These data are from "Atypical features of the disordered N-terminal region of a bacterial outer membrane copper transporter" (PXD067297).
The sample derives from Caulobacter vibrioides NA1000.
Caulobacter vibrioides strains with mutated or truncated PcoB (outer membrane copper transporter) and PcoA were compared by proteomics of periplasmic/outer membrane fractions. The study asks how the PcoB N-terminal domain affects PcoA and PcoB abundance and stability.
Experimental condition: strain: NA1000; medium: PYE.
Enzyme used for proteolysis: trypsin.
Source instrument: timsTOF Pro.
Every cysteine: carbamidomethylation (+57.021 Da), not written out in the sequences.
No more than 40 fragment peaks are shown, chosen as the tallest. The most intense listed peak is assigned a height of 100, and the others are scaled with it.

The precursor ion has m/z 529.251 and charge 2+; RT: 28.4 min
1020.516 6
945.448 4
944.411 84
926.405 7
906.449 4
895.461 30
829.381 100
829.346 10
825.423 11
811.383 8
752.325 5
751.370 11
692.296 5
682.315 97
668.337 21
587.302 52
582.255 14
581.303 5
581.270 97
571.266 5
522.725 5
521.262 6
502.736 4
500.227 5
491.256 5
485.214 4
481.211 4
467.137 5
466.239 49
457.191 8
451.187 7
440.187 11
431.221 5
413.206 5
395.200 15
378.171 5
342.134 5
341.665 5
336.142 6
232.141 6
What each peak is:
mz,ion
232.14,y2
395.20,y3
466.24,y4
581.27,y5
682.32,y6
341.67,y6++
829.38,y7
944.41,y8
378.17,y3-NH3
811.38,y7-H2O
926.41,y8-H2O
Best match: LDFTDAYGR, probability 0.99
Theoretical neutral mass: 1056.4876 Da; Explained intensity: 64%; Protein's organism: Caulobacter vibrioides; Observed mass: 1056.487 Da; Order not shown by the fragments: G8-R9